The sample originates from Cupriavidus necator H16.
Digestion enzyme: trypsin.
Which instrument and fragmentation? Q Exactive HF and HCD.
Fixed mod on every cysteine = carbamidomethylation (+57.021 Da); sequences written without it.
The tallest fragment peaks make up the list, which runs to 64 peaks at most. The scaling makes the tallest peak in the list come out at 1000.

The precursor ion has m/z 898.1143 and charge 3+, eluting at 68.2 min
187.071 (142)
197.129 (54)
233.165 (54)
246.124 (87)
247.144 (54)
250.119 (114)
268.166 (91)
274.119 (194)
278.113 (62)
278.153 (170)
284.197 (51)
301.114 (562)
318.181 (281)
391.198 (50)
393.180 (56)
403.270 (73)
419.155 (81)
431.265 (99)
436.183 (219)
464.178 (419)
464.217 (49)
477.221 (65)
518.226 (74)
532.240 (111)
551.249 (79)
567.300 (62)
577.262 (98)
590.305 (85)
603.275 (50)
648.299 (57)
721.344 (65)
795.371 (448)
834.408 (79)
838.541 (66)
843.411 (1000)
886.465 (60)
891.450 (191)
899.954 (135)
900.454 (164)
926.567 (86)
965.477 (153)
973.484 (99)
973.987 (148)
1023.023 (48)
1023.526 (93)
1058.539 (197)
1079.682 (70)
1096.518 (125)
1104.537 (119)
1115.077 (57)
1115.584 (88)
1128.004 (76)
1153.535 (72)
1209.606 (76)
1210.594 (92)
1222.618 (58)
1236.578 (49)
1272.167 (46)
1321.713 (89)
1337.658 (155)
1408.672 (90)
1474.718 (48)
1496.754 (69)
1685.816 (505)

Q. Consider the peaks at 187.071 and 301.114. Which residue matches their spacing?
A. Gap 114.043: asparagine (N), residue mass 114.043.

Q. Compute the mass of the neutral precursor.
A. 2691.321 Da, from (m/z − 1.00728) × 3.

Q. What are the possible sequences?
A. DANYIAVFIPGGHGALMGLPFSADMK
Estimated confidence: near certain, 99%

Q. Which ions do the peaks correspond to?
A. 187.071 b2, 247.144 internal VF, 250.119 internal NY-CO, 268.166 internal IPG, 278.113 internal NY, 278.153 y2, 284.197 internal IAV, 301.114 b3, 318.181 internal AVF, 391.198 internal NYI, 393.180 y3, 431.265 internal IAVF, 436.183 a4, 464.178 b4, 464.217 y4, 477.221 internal PGGHGA, 518.226 internal PFSAD, 551.249 y5, 577.262 b5, 648.299 b6, 795.371 y7, 834.408 y17-H2O^2, 843.411 y17^2, 899.954 y18^2, 900.454 y18^2 iso1, 965.477 y9, 973.484 y19^2, 973.987 y19^2 iso1, 1023.023 y20^2, 1023.526 y20^2 iso1, 1058.539 y21^2, 1096.518 y10, 1209.606 y11, 1337.658 y13, 1474.718 y14, 1685.816 y17

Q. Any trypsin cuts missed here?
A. No missed cleavages.